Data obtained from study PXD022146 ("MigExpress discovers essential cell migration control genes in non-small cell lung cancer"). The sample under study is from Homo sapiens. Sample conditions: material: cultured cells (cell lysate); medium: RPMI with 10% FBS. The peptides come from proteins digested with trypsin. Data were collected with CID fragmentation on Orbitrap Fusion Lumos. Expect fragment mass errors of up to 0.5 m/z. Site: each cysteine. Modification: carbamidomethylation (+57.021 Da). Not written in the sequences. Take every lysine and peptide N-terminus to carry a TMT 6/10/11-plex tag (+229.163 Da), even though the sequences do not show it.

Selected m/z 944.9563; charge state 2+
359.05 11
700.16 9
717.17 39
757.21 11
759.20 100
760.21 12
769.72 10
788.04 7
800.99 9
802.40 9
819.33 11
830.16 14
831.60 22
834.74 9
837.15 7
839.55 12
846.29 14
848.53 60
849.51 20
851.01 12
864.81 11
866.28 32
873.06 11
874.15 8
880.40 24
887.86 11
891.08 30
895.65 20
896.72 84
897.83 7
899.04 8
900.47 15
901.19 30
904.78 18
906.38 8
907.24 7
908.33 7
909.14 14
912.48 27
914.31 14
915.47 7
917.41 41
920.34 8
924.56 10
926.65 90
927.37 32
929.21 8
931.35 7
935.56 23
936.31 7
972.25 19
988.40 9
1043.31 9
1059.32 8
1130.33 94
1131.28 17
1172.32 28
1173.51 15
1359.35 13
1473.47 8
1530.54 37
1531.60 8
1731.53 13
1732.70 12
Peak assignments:
717.17 → y9+
846.29 → y10+
917.41 → y11+
988.40 → y12+
1059.32 → y13+
1130.33 → y14+
1359.35 → y17+
1473.47 → y19+
1530.54 → y20+
359.05 → b1+
759.20 → b7+
830.16 → b8+
901.19 → b9+
972.25 → b10+
1043.31 → b11+
1172.32 → b12+
700.16 → y9-NH3+
760.21 → b7+ M+1
1131.28 → y14+ M+1
1173.51 → b12+ M+1
1531.60 → y20+ M+1
Best hit: EGGGGGDAAAAEGGAGAAASR - fairly confident
Chemical formula: C71[13C]4H122N25[15N]O31
Error: +5.6 ppm
Cleavages seen: 9 of 20
Source protein: Kinase suppressor of Ras 1 (KSR1, Q8IVT5)
Organism: Homo sapiens
Precursor neutral mass: 1887.898 Da
Residues whose order the peaks leave open: G5-D7, G13-R21